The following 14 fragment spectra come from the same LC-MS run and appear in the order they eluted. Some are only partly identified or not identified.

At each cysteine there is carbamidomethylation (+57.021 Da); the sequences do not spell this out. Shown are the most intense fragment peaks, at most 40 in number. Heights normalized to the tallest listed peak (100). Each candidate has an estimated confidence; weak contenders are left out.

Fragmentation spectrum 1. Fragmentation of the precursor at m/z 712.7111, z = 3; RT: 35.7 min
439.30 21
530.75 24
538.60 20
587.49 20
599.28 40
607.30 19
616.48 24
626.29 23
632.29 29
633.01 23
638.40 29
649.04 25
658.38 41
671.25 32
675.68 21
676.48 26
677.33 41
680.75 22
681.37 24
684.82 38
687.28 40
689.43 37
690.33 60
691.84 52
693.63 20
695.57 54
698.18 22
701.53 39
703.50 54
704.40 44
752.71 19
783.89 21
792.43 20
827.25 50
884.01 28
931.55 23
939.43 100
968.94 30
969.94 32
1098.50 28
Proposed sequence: unidentified

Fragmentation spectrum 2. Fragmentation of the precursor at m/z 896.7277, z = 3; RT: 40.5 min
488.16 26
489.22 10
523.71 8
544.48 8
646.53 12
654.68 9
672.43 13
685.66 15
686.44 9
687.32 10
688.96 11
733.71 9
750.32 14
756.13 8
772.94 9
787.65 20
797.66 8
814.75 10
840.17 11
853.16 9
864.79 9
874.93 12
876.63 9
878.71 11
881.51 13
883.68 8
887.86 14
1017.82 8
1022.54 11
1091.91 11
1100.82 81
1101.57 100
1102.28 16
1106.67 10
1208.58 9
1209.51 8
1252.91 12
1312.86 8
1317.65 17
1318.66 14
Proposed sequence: LADGMPACTGCHSPNGEGNDPAAYPK as its M+1 isotope
ID confidence: 55%
Next best: LADGMPACTGCHSPN(deam)GEGNDPAAYPK 5%
Peak assignments, assuming the first: b5 (488.16) | b5 M+1 (489.22) | y6 (646.53) | b17^2 (878.71) | y21^2 (1100.82) | y11-NH3 (1101.57)

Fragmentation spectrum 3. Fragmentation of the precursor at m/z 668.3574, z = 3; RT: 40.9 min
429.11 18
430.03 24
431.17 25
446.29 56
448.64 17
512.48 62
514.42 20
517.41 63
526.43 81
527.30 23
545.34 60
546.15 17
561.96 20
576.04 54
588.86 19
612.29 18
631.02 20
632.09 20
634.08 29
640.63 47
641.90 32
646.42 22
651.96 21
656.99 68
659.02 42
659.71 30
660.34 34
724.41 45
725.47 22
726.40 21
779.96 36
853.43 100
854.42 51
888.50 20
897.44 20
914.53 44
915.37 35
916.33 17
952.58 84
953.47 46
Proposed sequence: ARGITINTSHVEYDSAVR(me)
ID confidence: 50%
Next best: ARGITINTSHVEYD(me)SAVR 30%
Peak assignments, assuming the first: y4 (446.29) | b10^2 (526.43) | y9^2 (545.34) | b11^2 (576.04) | y10^2 (588.86) | b6 (612.29) | b12^2 (640.63) | y6 (724.41) | y6 M+1 (725.47) | y7 (853.43) | y7 M+1 (854.42) | y16^2 (888.50) | b9 (914.53) | y8 (952.58) | y8 M+1 (953.47)

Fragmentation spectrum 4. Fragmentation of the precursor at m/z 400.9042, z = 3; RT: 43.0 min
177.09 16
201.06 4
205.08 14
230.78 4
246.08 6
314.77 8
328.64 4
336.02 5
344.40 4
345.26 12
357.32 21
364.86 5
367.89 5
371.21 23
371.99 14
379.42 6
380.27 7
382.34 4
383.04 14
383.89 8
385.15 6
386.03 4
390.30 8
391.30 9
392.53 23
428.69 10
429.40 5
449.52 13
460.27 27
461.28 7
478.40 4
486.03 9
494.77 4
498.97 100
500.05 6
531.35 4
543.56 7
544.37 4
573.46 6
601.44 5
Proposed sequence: GFVRAPLN(deam)VAR
ID confidence: 98%
Share of listed intensity explained: 55%
Peak assignments: a2 (177.09) | b2 (205.08) | y2 (246.08) | b6^2 (314.77) | y3 (345.26) | y7^2 or b7^2 (371.21) | b8^2 (428.69) | y8^2 (449.52) | y4 or b4 (460.27) | b9^2 (478.40) | y9^2 (498.97) | b5 (531.35) | y5 (573.46)

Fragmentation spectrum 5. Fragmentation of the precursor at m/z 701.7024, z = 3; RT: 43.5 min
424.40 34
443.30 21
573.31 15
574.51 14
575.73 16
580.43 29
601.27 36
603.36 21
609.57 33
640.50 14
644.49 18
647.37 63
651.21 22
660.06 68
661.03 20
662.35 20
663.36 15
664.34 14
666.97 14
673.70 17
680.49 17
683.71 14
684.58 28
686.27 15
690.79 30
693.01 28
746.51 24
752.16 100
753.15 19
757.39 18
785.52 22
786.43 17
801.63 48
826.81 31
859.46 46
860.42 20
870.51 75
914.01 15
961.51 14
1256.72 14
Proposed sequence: NYSHVLAPASTN(deam)GKNYLPR
ID confidence: 60%
Peak assignments: y7^2 (424.40) | a5 (573.31) | y10^2 (575.73) | y16^3 (580.43) | b5 (601.27) | y17^3 (609.57) | y12^2 (660.06) | y5 (662.35) | a6 or y13-H2O^2 (686.27) | y14^2 (752.16) | a7 (757.39) | b7 (785.52) | y15^2 (801.63) | b12 (1256.72)

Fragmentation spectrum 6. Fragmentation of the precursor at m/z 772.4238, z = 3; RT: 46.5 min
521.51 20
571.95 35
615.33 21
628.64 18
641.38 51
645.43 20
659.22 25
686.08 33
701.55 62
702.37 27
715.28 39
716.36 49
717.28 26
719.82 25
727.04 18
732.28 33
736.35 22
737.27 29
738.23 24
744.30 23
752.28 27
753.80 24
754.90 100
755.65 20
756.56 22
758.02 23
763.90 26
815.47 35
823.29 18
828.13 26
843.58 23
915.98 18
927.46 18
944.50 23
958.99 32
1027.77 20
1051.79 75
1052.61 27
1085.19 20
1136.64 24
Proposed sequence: VLADTATRAKDLDEVAAQEAVK as its M+1 isotope
ID confidence: 90%
Share of listed intensity explained: 39%
Peak assignments: b11^2 (571.95) | b12^2 (628.64) | y6 (645.43) | b13^2 (686.08) | y20^3 (701.55) | y7 (716.36) | y7 M+1 (717.28) | y14^2 (744.30) | y8 (815.47) | y9-NH3 (927.46) | y9 (944.50) | y18^2 (958.99) | b10 (1027.77) | y20^2 (1051.79)

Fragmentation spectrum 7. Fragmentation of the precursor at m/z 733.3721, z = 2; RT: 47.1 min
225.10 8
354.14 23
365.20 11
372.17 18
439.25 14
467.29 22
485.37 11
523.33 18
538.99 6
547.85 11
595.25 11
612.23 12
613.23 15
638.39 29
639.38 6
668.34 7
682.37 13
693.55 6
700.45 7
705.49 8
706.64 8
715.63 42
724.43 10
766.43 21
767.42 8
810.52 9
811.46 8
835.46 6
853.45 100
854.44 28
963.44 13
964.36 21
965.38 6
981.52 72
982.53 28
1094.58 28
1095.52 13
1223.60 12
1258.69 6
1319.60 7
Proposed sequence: unknown

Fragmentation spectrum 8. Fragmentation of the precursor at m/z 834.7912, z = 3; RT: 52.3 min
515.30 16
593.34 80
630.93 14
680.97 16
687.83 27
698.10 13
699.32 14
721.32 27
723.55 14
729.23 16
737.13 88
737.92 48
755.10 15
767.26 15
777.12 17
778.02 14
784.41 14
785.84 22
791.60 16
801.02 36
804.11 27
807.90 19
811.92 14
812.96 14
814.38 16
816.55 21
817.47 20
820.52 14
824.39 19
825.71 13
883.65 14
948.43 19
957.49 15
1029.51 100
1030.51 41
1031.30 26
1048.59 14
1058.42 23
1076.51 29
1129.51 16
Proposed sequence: IKDGKIENYQAIVPTTWNGTPR as its M+1 isotope
ID confidence: 60%
Peak assignments: y9^2 (515.30) | b11^2 (630.93) | b12^2 (687.83) | y13^2 (721.32) | b13^2 (737.13) | b7 (784.41) | b14^2 (785.84) | y7-NH3 (814.38) | y9 (1029.51) | y9 M+1 (1030.51)

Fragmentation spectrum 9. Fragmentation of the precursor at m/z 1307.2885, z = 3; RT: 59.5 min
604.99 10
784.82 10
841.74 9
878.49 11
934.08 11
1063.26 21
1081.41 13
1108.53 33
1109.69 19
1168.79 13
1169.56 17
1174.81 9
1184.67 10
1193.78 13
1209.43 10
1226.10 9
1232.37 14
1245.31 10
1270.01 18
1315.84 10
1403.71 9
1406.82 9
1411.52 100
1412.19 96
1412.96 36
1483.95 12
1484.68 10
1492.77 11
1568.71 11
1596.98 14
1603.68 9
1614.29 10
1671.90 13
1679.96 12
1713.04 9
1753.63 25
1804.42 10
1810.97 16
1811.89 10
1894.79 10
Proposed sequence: NLADFMNQYPQTSTTVEGHTDSVGTDAYN(deam)QKLSER as its M+1 isotope
ID confidence: 50%
Next best: NLADFMNQYPQTSTTVEGHTDSVGTDAYNQ(deam)KLSER as its M+1 isotope 15%; NLADFMN(deam)QYPQTSTTVEGHTDSVGTDAYNQKLSER as its M+1 isotope 10%; NLADFMNQYPQTSTTVEGHTDSVGTDAYNQKLSER as its M+2 isotope 5%
Peak assignments, assuming the first: y14^2 (784.82) | y31^3 (1169.56) | y26^2 (1411.52) | y14 (1568.71) | y29^2 (1614.29) | y30^2 (1679.96) | y31^2 (1753.63) | y32^2 (1810.97)

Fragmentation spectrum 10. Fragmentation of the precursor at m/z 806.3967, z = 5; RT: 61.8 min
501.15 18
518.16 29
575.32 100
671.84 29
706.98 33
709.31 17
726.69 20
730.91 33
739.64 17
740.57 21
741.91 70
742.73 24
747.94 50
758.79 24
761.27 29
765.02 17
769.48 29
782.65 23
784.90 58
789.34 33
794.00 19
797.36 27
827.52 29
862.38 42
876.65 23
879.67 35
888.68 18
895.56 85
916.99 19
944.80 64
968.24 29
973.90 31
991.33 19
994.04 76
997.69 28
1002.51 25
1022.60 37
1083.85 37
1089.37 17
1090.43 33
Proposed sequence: LKPGMTRPEVEQ(deam)LLGKPTECSGAFGFSSCTWGDQQK
ID confidence: 50%
Next best: LKPGMTRPEVEQLLGKPTECSGAFGFSSCTWGDQQK as its M+1 isotope 15%
Peak assignments, assuming the first: y4-NH3 (501.15) | y4 (518.16) | y5 (575.32) | y6 (761.27) | b14^2 (797.36) | y7 (862.38) | y26^3 or b27^3 (973.90) | y8 (1022.60)

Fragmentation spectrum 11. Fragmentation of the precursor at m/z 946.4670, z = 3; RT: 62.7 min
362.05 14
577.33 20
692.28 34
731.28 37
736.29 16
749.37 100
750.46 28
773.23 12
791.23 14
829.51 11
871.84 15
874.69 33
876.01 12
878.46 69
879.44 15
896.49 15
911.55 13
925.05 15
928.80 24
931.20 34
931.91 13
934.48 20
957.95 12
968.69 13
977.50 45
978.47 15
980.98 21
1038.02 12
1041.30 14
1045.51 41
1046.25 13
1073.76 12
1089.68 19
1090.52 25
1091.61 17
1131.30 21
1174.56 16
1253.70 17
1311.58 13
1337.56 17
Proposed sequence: LADCQE(me)KDPALSELYIVEGDSAGGSAK
ID confidence: 10%
Next best: LAD(me)CQEKDPALSELYIVEGDSAGGSAK 10%; LADCQEKDPALSE(me)LYIVEGDSAGGSAK 5%; LADCQEKD(me)PALSELYIVEGDSAGGSAK 5%
Peak assignments, assuming the first: y7 (577.33) | y8 (692.28) | b6 (731.28) | b13^2 (736.29) | y9 (749.37) | y9 M+1 (750.46) | b15^2 (874.69) | y10 (878.46) | y10 M+1 (879.44) | b16^2 (931.20) | y11 (977.50) | y11 M+1 (978.47) | b17^2 or y20-H2O^2 (980.98) | b18^2 (1045.51) | b19^2 (1073.76) | y12 (1090.52) | y12 M+1 (1091.61) | b20^2 (1131.30) | b21^2 (1174.56) | y13 (1253.70)

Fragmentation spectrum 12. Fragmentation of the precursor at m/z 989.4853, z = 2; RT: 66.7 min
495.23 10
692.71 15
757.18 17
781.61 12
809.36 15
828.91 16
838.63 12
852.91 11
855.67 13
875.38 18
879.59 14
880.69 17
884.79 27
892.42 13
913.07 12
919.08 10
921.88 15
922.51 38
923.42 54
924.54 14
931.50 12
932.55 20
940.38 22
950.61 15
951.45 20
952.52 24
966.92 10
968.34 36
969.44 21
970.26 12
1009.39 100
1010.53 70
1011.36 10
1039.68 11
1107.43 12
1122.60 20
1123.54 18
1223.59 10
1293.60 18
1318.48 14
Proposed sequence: IADAANEGLISPNEMFER as its M+1 isotope
ID confidence: 45%
Next best: IADAANEGLISPN(deam)EMFER 15%
Peak assignments, assuming the first: y7 (922.51) | y17-H2O^2 (923.42) | y17^2 (932.55) | b10-H2O (950.61) | b10-NH3 (951.45) | b10 (968.34) | b10 M+1 (969.44) | y8 (1009.39) | y8 M+1 (1010.53) | y9 (1122.60) | y9 M+1 (1123.54)

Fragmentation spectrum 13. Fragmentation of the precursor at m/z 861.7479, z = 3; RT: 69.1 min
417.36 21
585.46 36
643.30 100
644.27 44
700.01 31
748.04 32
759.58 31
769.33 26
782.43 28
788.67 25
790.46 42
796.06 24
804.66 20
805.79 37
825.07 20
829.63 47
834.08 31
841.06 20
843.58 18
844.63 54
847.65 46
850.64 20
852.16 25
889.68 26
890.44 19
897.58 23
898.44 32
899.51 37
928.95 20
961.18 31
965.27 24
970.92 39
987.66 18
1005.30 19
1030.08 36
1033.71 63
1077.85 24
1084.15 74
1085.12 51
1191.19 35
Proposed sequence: TTDVTGNVELPEGVEMVM(ox)PGDNIK with a sodium ion in place of a proton (+21.982 Da); the site is not settled
ID confidence: 40%
Peak assignments: b4 (417.36) | y6 (643.30) | y6 M+1 (644.27) | b15^2 (782.43) | b8 (788.67) | y7 (790.46) | y15-H2O^2 (825.07) | y15^2 (834.08) | y8 or y16-H2O^2 (889.68) | b17^2 (897.58) | y16^2 (898.44) | b9-H2O (899.51) | b18^2 (970.92) | y18^2 (1005.30) | y19^2 (1033.71) | y20^2 (1084.15) | y22^2 (1191.19)

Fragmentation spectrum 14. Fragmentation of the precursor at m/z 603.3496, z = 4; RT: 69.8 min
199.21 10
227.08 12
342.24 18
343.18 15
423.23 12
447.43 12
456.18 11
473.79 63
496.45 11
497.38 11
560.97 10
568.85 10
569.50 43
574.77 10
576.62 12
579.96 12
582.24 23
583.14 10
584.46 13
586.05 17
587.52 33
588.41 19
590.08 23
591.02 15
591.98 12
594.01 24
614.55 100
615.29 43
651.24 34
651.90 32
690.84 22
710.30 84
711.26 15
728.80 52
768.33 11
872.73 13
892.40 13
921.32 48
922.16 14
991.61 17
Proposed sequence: LLDVQPPEVPSFDSLKEKLVR as its M+1 isotope
ID confidence: 90%
Share of listed intensity explained: 54%
Peak assignments: a2 (199.21) | b2 (227.08) | b3 (342.24) | b4-H2O (423.23) | y12^3 (473.79) | y4-H2O (497.38) | b5 (569.50) | y15^3 (582.24) | y16^3 (614.55) | y12^2 or b13-H2O^2 (710.30) | y19^3 (728.80) | y15^2 (872.73) | b8 (892.40) | y16^2 (921.32) | b9 (991.61)

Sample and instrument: Label-free quantitative proteomics of the free-living diazotroph Azotobacter chroococcum grown under nitrogen-fixing (diazotrophic) and/or phosphorus-mobilizing conditions. Cells were sampled at matched growth and consumption rates to compare proteome changes between conditions. The dataset was later reanalysed to test how statistical methods affect functional enrichment. Experimental condition: organism: Azotobacter chroococcum; strain: NCIMB 8003; material: cells. The digesting enzyme was trypsin. How were the spectra acquired? On Orbitrap Fusion, using CID. Fragment tolerance: 0.5 m/z.